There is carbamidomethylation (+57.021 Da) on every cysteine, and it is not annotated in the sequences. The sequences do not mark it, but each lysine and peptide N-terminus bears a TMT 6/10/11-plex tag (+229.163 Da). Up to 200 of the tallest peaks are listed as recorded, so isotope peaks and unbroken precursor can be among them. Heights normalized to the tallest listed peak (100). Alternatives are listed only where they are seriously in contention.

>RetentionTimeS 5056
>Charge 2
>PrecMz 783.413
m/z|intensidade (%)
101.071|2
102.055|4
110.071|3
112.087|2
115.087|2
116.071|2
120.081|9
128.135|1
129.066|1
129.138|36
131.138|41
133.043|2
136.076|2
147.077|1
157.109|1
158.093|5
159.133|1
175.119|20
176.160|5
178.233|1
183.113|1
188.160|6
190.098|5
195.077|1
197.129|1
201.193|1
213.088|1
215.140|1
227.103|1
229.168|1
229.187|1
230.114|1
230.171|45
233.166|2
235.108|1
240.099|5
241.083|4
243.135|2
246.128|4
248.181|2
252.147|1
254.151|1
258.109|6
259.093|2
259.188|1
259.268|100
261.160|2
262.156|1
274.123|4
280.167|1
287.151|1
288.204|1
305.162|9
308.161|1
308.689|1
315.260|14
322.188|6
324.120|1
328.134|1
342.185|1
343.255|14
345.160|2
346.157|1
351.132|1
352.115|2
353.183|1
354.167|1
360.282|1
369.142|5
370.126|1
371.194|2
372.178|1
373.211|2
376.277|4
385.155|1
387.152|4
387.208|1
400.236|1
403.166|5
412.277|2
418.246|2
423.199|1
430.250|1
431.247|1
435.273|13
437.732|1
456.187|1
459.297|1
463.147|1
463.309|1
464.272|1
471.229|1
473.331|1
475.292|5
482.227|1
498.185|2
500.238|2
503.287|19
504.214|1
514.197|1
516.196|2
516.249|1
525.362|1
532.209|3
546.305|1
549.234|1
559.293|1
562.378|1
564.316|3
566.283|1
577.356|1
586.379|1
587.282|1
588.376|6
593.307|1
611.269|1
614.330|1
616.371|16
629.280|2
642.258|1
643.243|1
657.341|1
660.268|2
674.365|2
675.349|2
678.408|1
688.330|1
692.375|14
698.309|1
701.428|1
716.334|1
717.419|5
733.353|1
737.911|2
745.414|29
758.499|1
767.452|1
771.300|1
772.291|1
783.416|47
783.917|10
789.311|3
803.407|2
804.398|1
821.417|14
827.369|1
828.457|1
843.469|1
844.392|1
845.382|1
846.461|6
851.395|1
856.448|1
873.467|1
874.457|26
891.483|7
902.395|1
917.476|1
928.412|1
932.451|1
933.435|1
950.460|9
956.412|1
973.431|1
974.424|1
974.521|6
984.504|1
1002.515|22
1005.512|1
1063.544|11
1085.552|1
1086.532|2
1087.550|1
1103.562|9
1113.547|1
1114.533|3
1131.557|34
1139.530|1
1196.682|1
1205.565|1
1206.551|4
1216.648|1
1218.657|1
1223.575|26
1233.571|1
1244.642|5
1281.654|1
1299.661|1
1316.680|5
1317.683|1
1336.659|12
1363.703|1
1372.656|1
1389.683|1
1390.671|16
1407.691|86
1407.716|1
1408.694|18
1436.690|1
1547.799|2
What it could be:
* LCLEEQEIFR	confident, 99%
Mods: only the fixed ones
Monoisotopic mass: 1564.8122 Da
Share of listed intensity explained: 63%
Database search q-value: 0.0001
From protein: Phosphoenolpyruvate-protein phosphotransferase (ptsI, P08838)
Precursor neutral mass: 1564.811 Da
Marked peaks:
| m/z | ion |
|---|---|
| 101.07 | imm Q |
| 102.06 | imm E |
| 112.09 | imm R-NH3 |
| 120.08 | imm F |
| 128.14 | reporter ion |
| 129.14 | reporter ion |
| 131.14 | reporter ion |
| 133.04 | imm C(cam) |
| 157.11 | y1-H2O |
| 158.09 | y1-NH3 |
| 175.12 | y1 |
| 215.14 | internal-LE-CO |
| 230.11 | internal-EQ-CO |
| 230.17 | tag ion |
| 233.17 | internal-IF-CO |
| 240.10 | internal-EQ-H2O |
| 241.08 | internal-EE-H2O |
| 243.14 | internal-LE |
| 246.13 | internal-CL-CO |
| 258.11 | internal-EQ |
| 259.09 | internal-EE |
| 261.16 | internal-IF |
| 274.12 | internal-CL |
| 305.16 | y2-NH3 |
| 315.26 | a1 |
| 322.19 | y2 |
| 343.26 | b1 |
| 353.18 | internal-QEI-H2O |
| 354.17 | internal-LEE-H2O |
| 369.14 | internal-EEQ-H2O |
| 371.19 | internal-QEI |
| 372.18 | internal-LEE |
| 385.16 | internal-CLE-H2O |
| 387.15 | internal-EEQ |
| 403.17 | internal-CLE |
| 418.25 | y3-NH3 |
| 435.27 | y3 |
| 475.29 | a2 |
| 500.24 | internal-LEEQ |
| 503.29 | b2 |
| 516.20 | internal-EEQE |
| 532.21 | internal-CLEE |
| 546.31 | y4-H2O |
| 564.32 | y4 |
| 588.38 | a3 |
| 616.37 | b3 |
| 674.37 | y5-H2O |
| 675.35 | y5-NH3 |
| 692.38 | y5 |
| 717.42 | a4 |
| 745.41 | b4 |
| 783.42 | precursor²⁺ |
| 783.92 | precursor²⁺ M+1 |
| 803.41 | y6-H2O |
| 804.40 | y6-NH3 |
| 821.42 | y6 |
| 846.46 | a5 |
| 856.45 | b5-H2O |
| 874.46 | b5 |
| 932.45 | y7-H2O |
| 933.44 | y7-NH3 |
| 950.46 | y7 |
| 974.52 | a6 |
| 984.50 | b6-H2O |
| 1002.52 | b6 |
| 1063.54 | y8 |
| 1103.56 | a7 |
| 1113.55 | b7-H2O |
| 1114.53 | b7-NH3 |
| 1131.56 | b7 |
| 1205.57 | y9-H2O |
| 1206.55 | y9-NH3 |
| 1216.65 | a8 |
| 1223.58 | y9 |
| 1244.64 | b8 |

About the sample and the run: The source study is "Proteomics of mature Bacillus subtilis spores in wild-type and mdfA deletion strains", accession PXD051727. The specimen is from Bacillus subtilis PY79. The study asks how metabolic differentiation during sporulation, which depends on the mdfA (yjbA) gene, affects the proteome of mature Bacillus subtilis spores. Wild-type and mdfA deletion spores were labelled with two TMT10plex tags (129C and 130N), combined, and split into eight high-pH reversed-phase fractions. Sample conditions: strain: PY79; material: mature spores; extract: high pH reversed-phase peptide fraction; fraction: 3. The digesting enzyme was trypsin. Measured on Orbitrap Fusion.